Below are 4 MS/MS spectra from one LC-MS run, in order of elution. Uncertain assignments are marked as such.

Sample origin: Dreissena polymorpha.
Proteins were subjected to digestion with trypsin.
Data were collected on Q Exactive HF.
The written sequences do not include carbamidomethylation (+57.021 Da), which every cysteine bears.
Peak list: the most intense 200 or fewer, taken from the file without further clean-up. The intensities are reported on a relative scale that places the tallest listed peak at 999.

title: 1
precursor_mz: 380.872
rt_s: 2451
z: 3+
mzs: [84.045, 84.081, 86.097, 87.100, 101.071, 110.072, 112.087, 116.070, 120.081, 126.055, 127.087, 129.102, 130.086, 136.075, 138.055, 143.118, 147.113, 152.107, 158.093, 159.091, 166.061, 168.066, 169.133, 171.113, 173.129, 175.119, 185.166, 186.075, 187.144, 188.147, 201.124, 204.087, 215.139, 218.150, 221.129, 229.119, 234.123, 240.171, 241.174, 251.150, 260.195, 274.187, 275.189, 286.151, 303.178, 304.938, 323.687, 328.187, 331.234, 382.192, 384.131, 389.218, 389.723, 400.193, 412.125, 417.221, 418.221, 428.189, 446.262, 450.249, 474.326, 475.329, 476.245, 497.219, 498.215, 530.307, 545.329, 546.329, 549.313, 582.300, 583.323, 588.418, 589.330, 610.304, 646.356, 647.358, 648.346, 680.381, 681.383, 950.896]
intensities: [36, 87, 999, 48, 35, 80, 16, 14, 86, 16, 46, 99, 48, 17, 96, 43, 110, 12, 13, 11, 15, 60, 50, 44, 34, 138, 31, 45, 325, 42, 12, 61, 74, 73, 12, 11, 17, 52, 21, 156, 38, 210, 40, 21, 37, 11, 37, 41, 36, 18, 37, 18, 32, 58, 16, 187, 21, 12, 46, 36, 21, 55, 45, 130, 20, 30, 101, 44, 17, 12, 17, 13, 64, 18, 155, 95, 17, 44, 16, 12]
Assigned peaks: 175.119: y1 +R | 303.178: y2 +Q | 417.221: y3 +N | 530.307: y4 +I | 251.150: b2 +LH | 497.219: b4 +MD | 610.304: b5 +I | 158.093: y1-NH3 | 286.151: y2-NH3 | 400.193: y3-NH3 | 384.131: int. HMD | 84.045: immonium Q-NH3 | 86.097: immonium L/I | 101.071: immonium Q | 110.072: immonium H | 112.087: immonium R-NH3 | 87.100: immonium L/I M+1 | 418.221: y3 M+1
Candidate sequences:
1) LHMDIINQR with an M+1 precursor (99%)
Modifications: none
Matched intensity: 41%
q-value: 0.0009
Source protein: C1q domain-containing protein (DPMN_138144, A0A9D4JFC2)
Location: 126-134
Neutral mass: 1139.594 Da (M+1 peak)

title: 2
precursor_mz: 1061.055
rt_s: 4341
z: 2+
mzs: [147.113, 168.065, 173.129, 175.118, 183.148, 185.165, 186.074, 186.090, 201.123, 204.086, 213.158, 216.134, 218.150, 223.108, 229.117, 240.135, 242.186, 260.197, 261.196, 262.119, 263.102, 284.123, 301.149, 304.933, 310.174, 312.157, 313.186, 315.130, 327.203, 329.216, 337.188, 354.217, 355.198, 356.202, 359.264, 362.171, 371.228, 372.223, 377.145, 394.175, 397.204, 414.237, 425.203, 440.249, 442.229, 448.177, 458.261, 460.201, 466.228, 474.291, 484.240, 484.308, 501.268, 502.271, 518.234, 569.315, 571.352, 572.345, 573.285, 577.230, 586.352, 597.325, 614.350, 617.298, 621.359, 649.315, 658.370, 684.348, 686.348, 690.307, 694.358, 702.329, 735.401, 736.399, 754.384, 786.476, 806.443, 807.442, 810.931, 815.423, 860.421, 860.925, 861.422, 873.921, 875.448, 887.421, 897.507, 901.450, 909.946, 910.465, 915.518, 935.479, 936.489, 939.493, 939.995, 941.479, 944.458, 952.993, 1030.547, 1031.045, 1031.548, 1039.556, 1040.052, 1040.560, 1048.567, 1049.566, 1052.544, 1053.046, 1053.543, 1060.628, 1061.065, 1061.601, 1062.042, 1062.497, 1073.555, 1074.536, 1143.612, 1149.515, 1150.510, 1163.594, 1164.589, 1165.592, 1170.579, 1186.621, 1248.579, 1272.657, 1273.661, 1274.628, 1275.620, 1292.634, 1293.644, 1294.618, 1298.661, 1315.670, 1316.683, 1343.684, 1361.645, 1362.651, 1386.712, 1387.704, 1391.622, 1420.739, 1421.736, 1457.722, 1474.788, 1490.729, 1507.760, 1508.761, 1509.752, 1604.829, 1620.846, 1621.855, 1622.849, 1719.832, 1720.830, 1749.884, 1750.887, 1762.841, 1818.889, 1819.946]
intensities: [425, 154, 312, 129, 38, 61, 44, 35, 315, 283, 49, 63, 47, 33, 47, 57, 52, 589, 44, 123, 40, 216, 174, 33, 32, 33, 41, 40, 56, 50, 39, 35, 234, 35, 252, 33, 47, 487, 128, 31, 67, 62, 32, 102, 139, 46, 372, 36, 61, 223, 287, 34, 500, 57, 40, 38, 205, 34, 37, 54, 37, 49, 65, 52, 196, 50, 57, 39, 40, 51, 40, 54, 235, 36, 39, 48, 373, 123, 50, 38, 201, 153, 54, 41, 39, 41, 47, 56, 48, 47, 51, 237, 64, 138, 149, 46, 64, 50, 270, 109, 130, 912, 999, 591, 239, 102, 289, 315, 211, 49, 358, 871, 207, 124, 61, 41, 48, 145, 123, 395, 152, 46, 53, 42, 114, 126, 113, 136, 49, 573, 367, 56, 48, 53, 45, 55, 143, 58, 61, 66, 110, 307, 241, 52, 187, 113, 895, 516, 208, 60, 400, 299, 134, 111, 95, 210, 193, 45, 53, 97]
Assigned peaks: 147.113: y1 +K | 260.197: y2 +I | 359.264: y3 +V | 474.291: y4 +D | 621.359: y5 +F | 735.401: y6 +N | 806.443: y7 +A | 935.479: y8 +E | 1048.567: y9 +L | 1163.594: y10 +D | 1292.634: y11 +E | 1420.739: y12 +K | 1507.760: y13 +S | 754.384: y13(2+) | 1620.846: y14 +I | 810.931: y14(2+) | 1749.884: y15 +E | 875.448: y15(2+) | 201.123: b2 +SL | 372.223: b3 +K(+43.01) | 501.268: b4 +E | 614.350: b5 +I | 1073.555: b9 | 1186.621: b10 +L | 1315.670: b11 +E | 1386.712: b12 +A | 1762.841: b15 +NFD | 242.186: y2-H2O | 1030.547: y9-H2O | 1274.628: y11-H2O | 1490.729: y13-NH3 | 354.217: b3-H2O | 355.198: b3-NH3 | 484.240: b4-NH3 | 597.325: b5-NH3 | 684.348: b6-NH3 | 173.129: a2 | 586.352: a5 | 1052.544: prec-NH3(2+) | 185.165: int. VI-CO | 213.158: int. VI | 216.134: int. SK | 229.117: int. DL | 262.119: int. NF | 263.102: int. FD | 301.149: int. K(+43.01)E | 315.130: int. EAN | 329.216: int. ISK | 362.171: int. FDV | 377.145: int. NFD | 414.237: int. LK(+43.01)E | 458.261: int. EISK | 460.201: int. SKED | 356.202: b3-NH3 M+1 | 502.271: b4 M+1 | 736.399: y6 M+1 | 807.442: y7 M+1 | 936.489: y8 M+1 | 1031.548: y9-H2O M+1 | 1049.566: y9 M+1 | 1053.046: prec-NH3(2+) M+1 | 1053.543: prec-NH3(2+) M+2 | 1164.589: y10 M+1 | 1165.592: y10 M+2 | 1293.644: y11 M+1 | 1316.683: b11 M+1 | 1387.704: b12 M+1 | 1421.736: y12 M+1 | 1508.761: y13 M+1 | 1509.752: y13 M+2 | 1621.855: y14 M+1 | 1622.849: y14 M+2 | 1750.887: y15 M+1
Candidate sequences:
1) SLK(+43.01)EISKEDLEANFDVIK (85%)
Modifications: carbamylation on K3
Matched intensity: 58%
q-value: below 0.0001
Source protein: Uncharacterized protein (DPMN_026951, A0A9D4LUD5)
Location: 123-140
Neutral mass: 2120.095 Da

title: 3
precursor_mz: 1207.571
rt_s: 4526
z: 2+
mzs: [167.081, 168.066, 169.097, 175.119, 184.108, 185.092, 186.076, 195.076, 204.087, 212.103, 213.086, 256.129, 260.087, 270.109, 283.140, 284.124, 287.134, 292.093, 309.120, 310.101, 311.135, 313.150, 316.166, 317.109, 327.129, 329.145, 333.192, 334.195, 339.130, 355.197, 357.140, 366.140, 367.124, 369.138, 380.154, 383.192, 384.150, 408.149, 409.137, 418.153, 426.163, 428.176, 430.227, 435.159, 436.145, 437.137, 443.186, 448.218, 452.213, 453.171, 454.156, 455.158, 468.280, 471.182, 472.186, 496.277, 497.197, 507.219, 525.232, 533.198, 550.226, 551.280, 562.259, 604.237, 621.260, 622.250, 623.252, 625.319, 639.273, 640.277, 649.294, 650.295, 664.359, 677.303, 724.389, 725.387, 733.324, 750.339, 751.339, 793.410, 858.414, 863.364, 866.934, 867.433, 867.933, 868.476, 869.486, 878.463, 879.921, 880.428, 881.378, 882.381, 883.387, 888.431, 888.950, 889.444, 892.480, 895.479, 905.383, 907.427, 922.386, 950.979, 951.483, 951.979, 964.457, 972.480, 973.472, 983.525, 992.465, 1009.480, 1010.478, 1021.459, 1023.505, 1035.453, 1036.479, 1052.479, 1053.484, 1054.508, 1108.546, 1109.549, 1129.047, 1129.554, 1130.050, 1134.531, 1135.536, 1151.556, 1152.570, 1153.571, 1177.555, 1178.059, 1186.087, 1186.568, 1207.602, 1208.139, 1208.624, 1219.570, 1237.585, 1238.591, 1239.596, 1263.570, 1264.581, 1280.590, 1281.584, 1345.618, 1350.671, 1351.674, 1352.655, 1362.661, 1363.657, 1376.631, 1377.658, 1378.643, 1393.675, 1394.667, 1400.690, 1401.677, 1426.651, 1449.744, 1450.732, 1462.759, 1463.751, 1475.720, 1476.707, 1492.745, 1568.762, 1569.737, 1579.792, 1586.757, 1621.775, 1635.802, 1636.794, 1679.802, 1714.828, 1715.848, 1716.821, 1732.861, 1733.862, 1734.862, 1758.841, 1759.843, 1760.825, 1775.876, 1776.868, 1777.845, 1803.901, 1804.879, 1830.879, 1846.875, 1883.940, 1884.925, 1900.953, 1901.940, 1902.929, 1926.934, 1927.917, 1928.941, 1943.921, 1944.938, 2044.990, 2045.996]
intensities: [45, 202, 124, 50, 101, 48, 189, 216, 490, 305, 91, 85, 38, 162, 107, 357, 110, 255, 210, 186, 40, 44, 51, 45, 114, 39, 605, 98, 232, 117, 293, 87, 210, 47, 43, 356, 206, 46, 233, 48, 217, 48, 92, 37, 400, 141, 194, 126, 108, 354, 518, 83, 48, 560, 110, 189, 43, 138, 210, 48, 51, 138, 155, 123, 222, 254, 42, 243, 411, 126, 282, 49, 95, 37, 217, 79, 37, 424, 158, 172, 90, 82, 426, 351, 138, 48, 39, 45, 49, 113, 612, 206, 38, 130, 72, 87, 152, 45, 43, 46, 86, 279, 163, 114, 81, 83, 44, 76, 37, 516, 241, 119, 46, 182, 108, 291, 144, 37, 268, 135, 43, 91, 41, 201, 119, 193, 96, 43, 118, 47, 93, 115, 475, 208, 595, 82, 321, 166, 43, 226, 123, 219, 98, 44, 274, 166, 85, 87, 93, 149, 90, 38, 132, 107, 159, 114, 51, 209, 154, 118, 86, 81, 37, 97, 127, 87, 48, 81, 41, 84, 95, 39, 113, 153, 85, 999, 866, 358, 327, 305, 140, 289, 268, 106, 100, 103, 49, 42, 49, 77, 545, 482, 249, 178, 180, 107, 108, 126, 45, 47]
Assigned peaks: 333.192: y2 +WK | 448.218: y3 +D | 562.259: y4 +N | 649.294: y5 +S | 750.339: y6 +T | 881.378: y7 +M | 1052.479: y8 +K(+43.01) | 1151.556: y9 +V | 1280.590: y10 +E | 1393.675: y11 +I | 1492.745: y12 +V | 1621.775: y13 +E | 1775.876: y15 +PG | 888.431: y15(2+) | 1846.875: y16 +A | 972.480: y17(2+) +P | 212.103: b2 +NP | 327.129: b3 +D | 384.150: b4 +G | 471.182: b5 +S | 639.273: b7 +PA | 922.386: b10 +PGE | 1021.459: b11 +V | 1134.531: b12 +I | 1263.570: b13 +E | 1362.661: b14 +V | 316.166: y2-NH3 | 863.364: y7-H2O | 1035.453: y8-NH3 | 1376.631: y11-NH3 | 1475.720: y12-NH3 | 1758.841: y15-NH3 | 879.921: y15-NH3(2+) | 1926.934: y17-NH3 | 195.076: b2-NH3 | 309.120: b3-H2O | 310.101: b3-NH3 | 366.140: b4-H2O | 367.124: b4-NH3 | 453.171: b5-H2O | 454.156: b5-NH3 | 550.226: b6-H2O | 621.260: b7-H2O | 622.250: b7-NH3 | 1345.618: b14-NH3 | 184.108: a2 | 443.186: a5 | 167.081: int. SP-H2O | 169.097: int. PA | 185.092: int. SP | 213.086: int. PD | 256.129: int. SPA | 260.087: int. DGS | 270.109: int. PDG | 284.124: int. PGE | 313.150: int. GSPA | 317.109: int. SND | 357.140: int. PDGS | 383.192: int. PGEV | 418.153: int. TSND | 452.213: int. PAPGE | 496.277: int. PGEVI | 525.232: int. PDGSPA | 551.280: int. PAPGEV | 625.319: int. PGEVIE | 334.195: y2 M+1 | 455.158: b5-NH3 M+1 | 472.186: b5 M+1 | 623.252: b7-NH3 M+1 | 640.277: b7 M+1 | 650.295: y5 M+1 | 751.339: y6 M+1 | 882.381: y7 M+1 | 883.387: y7 M+2 | 1053.484: y8 M+1 | 1135.536: b12 M+1 | 1264.581: b13 M+1 | 1281.584: y10 M+1 | 1363.657: b14 M+1 | 1394.667: y11 M+1 | 1759.843: y15-NH3 M+1 | 1776.868: y15 M+1
Candidate sequences:
1) NPDGSPAPGEVIEVK(+43.01)MTSNDWK (90%)
Modifications: carbamylation on K15
Matched intensity: 45%
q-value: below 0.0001
Source protein: Alpha-2-macroglobulin (DPMN_107739, A0A9D4K7I7)
Location: 398-419
Neutral mass: 2413.127 Da

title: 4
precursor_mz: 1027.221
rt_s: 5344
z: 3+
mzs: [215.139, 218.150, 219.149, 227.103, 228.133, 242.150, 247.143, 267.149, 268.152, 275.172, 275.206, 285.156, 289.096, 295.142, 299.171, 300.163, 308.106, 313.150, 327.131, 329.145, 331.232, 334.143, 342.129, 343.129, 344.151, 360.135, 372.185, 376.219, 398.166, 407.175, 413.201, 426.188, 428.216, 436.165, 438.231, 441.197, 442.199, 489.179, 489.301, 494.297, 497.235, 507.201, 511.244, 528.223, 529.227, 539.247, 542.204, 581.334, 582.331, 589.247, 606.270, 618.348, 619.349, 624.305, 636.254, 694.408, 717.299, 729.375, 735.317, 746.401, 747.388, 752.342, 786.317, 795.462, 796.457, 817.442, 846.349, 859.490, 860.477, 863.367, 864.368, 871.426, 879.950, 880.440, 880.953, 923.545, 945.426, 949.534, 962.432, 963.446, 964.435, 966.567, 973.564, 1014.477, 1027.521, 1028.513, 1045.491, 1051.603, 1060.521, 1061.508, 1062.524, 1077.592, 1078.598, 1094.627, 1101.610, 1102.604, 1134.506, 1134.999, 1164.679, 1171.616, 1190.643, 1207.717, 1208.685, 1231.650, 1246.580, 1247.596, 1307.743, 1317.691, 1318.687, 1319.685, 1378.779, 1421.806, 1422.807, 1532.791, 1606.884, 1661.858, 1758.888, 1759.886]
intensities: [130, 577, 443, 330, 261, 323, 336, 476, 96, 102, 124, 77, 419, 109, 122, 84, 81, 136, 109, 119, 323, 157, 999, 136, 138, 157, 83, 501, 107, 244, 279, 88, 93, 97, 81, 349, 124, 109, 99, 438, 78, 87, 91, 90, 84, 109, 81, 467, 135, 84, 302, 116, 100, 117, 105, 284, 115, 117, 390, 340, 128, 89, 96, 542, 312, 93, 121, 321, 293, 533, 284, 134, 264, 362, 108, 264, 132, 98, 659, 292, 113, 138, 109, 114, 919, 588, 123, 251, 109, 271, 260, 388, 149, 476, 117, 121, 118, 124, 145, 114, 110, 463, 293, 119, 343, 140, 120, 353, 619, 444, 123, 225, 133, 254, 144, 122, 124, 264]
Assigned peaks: 581.334: y5 | 694.408: y6 +L | 795.462: y7 +T | 966.567: y8 +K(+43.01) | 1094.627: y9 +Q | 1207.717: y10 +L | 247.143: b2 +VF | 407.175: b3 +C | 606.270: b5 +QA | 735.317: b6 +E | 863.367: b7 +Q | 949.534: y8-NH3 | 1077.592: y9-NH3 | 1164.679: y21-NH3(2+) | 589.247: b5-NH3 | 717.299: b6-H2O | 846.349: b7-NH3 | 219.149: a2 | 329.145: int. QAE | 360.135: int. CQA | 413.201: int. PDSL | 428.216: int. KPDS | 436.165: int. FCQ | 489.179: int. CQAE | 507.201: int. FCQA | 864.368: b7 M+1 | 1078.598: y9-NH3 M+1
Candidate sequences:
1) VFCQAEQIVTGLVKPDSLQK(+43.01)TLAYISK (40%)
Neutral mass: 3078.641 Da